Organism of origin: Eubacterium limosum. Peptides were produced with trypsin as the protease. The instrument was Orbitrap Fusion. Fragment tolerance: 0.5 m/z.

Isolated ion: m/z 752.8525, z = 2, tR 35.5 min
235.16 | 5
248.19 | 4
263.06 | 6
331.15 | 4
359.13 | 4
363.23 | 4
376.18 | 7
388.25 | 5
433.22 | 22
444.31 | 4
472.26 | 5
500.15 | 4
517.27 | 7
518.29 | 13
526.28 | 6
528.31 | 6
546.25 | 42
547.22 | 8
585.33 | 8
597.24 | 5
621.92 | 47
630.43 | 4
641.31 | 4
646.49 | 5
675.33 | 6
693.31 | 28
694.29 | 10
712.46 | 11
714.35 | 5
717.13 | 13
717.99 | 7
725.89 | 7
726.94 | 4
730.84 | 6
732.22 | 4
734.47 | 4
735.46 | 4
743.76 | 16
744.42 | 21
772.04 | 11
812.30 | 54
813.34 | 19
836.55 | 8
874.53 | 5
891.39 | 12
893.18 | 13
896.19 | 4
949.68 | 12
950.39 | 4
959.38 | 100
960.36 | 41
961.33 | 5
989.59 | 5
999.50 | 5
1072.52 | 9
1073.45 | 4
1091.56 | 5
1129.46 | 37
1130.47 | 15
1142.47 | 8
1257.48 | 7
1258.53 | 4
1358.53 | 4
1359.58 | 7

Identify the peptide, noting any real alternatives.
#1 DFIGIFGNDYDTK [0.99]

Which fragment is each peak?
248.19 is y2; 363.23 is y3; 526.28 is y4; 641.31 is y5; 812.30 is y7; 959.38 is y8; 1072.52 is y9; 1129.46 is y10; 621.92 is y11++; 263.06 is b2; 376.18 is b3; 433.22 is b4; 546.25 is b5; 693.31 is b6; 1142.47 is b10; 1257.48 is b11; 1358.53 is b12; 359.13 is b3-NH3; 528.31 is b5-H2O; 675.33 is b6-H2O; 235.16 is a2; 518.29 is a5; 743.76 is parent-H2O++; 547.22 is b5 iso1; 694.29 is b6 iso1; 813.34 is y7 iso1; 960.36 is y8 iso1; 1073.45 is y9 iso1; 1130.47 is y10 iso1; 1258.53 is b11 iso1

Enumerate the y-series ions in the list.
y2, y3, y4, y5, y7, y8, y9, y10 and y11.